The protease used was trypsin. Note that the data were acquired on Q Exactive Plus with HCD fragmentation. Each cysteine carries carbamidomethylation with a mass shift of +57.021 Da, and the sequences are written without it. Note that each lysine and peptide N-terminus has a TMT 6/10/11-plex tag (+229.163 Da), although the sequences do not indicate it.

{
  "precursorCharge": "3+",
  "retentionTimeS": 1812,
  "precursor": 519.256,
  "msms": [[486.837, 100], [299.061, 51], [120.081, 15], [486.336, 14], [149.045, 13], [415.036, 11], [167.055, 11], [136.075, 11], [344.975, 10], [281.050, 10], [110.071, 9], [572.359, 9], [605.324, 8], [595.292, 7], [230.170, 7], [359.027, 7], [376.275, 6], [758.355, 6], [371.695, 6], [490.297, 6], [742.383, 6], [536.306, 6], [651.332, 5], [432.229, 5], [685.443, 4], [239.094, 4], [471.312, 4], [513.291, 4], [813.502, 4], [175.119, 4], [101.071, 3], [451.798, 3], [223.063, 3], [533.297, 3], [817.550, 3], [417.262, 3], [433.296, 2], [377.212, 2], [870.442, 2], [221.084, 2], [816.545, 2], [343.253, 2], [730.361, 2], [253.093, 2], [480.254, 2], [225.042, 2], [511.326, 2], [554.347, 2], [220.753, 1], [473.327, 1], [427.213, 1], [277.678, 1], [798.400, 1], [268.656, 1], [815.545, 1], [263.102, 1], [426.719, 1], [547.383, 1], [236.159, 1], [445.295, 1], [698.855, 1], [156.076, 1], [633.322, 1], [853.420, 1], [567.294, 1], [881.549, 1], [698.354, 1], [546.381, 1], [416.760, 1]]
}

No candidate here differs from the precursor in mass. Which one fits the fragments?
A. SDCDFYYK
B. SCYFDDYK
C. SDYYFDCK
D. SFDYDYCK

C = SDYYFDCK. Totals of matched b and y ions: 2 for A, 1 for B, 8 for C and 3 for D.

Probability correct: 0.99
Matched peaks:
376.275  y1 +K
536.306  y2 +C
268.656  y2(2+)
651.332  y3 +D
798.400  y4 +F
432.229  b2 +SD
595.292  b3 +Y
758.355  b4 +Y
633.322  y3-H2O
567.294  a3
730.361  a4
120.081  immonium F
136.075  immonium Y
230.170  cleaved tag
Likely interfering peptide: LQTLQHDLTTR, 3+, precursor 518.96. Ions: y1 175.119, y3 377.212, b2 471.312, y4 490.297, b3 572.359, y5 605.324, b4 685.443, y6 742.383, b5 813.502, y7 870.442